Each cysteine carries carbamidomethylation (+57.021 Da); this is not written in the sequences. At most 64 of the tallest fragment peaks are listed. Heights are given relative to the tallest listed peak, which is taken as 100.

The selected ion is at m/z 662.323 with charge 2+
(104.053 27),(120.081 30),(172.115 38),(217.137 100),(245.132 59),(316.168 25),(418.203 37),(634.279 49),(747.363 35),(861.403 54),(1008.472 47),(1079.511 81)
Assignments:
418.203 → y3 +ENR
634.279 → y5 +TD
747.363 → y6 +L
861.403 → y7 +N
1008.472 → y8 +F
1079.511 → y9 +A
245.132 → b2 +ML
316.168 → b3 +A
217.137 → a2
104.053 → immonium M
120.081 → immonium F
Assignment: MLAFNLTDENR, probability 0.99
Mods: none; Explained intensity: 94%; Cleavages seen: 6 of 10; Protein: Alpha-1-acid glycoprotein (Orm1, P02764); Location: 130-140; Termini: one end was not made by the enzyme; Order not shown by the fragments: M1-L2, T7-D8, E9-R11

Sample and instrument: Source organism: Rattus norvegicus. Conditions of this sample: method: nanoLC-MS/MS, data-dependent acquisition, label-free. The digesting enzyme was trypsin.